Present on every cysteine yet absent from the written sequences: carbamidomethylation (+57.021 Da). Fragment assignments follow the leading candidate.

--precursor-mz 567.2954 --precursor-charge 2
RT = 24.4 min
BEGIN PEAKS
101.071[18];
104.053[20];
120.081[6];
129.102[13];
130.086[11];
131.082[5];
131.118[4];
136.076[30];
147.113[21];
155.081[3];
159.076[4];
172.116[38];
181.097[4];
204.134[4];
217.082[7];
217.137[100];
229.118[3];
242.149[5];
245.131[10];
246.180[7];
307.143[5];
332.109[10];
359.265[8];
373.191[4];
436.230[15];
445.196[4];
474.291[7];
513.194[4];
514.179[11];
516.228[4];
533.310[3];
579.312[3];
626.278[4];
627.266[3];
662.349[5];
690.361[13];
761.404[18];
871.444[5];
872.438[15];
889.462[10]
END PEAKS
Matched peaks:
147.11	y1
246.18	y2
359.27	y3
474.29	y4
690.36	y6
761.40	y7
889.46	y8
245.13	b2
373.19	b3
129.10	y1-H2O
130.09	y1-NH3
871.44	y8-H2O
872.44	y8-NH3
436.23	y8-H2O²⁺
217.14	a2
131.08	int. AS-CO
159.08	int. AS
217.08	int. SE
229.12	int. DL
242.15	int. IQ
332.11	int. SED
445.20	int. SEDL
101.07	immonium Q
104.05	immonium M
Peptide call: MIQASEDLVK
Conf.: firm, 99%
Other possibilities: none
Mods: none | Formula: C48H84N12O17S | Theoretical neutral mass: 1132.5798 Da | Matched intensity: 72% | Backbone bonds with an ion: 7 of 9 | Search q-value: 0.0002 | From protein: Nucleoside diphosphate kinase (NDKA, B5XCJ8) | Protein positions: 40-49 | Species: Salmo salar | Measured neutral mass: 1132.576 Da

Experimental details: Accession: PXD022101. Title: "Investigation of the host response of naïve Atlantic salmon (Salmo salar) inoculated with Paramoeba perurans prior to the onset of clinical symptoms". Sample origin: Salmo salar. The sample: material: blood serum. Digestion of the proteins employed trypsin. Data were collected with HCD fragmentation on Q Exactive.